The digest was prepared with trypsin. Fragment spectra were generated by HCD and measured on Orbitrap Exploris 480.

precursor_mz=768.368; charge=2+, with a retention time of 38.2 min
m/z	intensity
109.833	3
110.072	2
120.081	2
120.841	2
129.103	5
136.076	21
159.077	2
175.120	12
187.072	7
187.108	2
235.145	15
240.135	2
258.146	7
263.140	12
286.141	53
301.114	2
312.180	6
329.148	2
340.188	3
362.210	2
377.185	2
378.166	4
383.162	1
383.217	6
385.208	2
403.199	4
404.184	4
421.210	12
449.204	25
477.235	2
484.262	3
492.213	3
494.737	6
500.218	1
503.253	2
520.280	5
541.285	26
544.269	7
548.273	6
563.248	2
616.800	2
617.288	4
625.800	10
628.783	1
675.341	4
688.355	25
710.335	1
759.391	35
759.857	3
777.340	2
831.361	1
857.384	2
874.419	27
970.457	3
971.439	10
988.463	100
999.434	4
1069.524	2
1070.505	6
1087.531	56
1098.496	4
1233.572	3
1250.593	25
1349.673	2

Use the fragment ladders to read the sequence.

Given a precursor m/z of 768.368 and a charge of 2+, the neutral mass equals 1534.721 Da.

The y ladder begins at 19.018 (water plus a proton) and is read from the C-terminus:
y1 175.120: +156.102 = R
y2 312.180: +137.060 = H
y3 383.217: +71.037 = A
y4 484.262: +101.045 = T
y5 541.285: +57.023 = G
y6 688.355: +147.070 = F
y7 759.391: +71.036 = A
y8 874.419: +115.028 = D
y9 988.463: +114.044 = N
y10 1087.531: +99.068 = V
y11 1250.593: +163.062 = Y
y12 1349.673: +99.080 = V
Remainder from the last y ion to MH+: 186.06 = possibly A + D, or E + G (order not shown)

With a proton (1.007) as the starting point, the b ladder from the N-terminus reads:
b? 187.072: +186.065 = possibly W, or A + D, or E + G (order not shown)
b? 286.141: +99.069 = V
b? 449.204: +163.063 = Y
b? 548.273: +99.069 = V
b? 777.340: +229.067 = possibly D + N (order not shown)

Partial sequence: <gap 186.065>VYVNDAFGTAHR.

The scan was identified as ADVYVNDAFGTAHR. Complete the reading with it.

The gap of 186.065 is AD, calculated 186.064.
The whole peptide comes to 1534.716 Da, against 1534.721 measured.

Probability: 0.99
What each peak is: H immonium = 110.072, F immonium = 120.081, Y immonium = 136.076, a2 = 159.077, y1 = 175.120, b2 = 187.072, int VY-CO = 235.145, a3 = 258.146, int VY = 263.140, b3 = 286.141, int NDA = 301.114, y2 = 312.180, int VND = 329.148, int VYV = 362.210, int YVN = 377.185, int DVY = 378.166, y3 = 383.217, a4 = 421.210, b4 = 449.204, int DVYV = 477.235, y4 = 484.262, int YVND = 492.213, y9 2+ = 494.737, a5 = 520.280, y5 = 541.285, y10 2+ = 544.269, b5 = 548.273, y11-H2O 2+ = 616.800, y11-NH3 2+ = 617.288, y11 2+ = 625.800, y12 2+ = 675.341, y6 = 688.355, y7 = 759.391, p-NH3 2+ = 759.857, b7 = 777.340, b8-NH3 = 831.361, y8 = 874.419, y9-H2O = 970.457, y9-NH3 = 971.439, y9 = 988.463, y10-H2O = 1069.524, y10-NH3 = 1070.505, y10 = 1087.531, y11-NH3 = 1233.572, y11 = 1250.593, y12 = 1349.673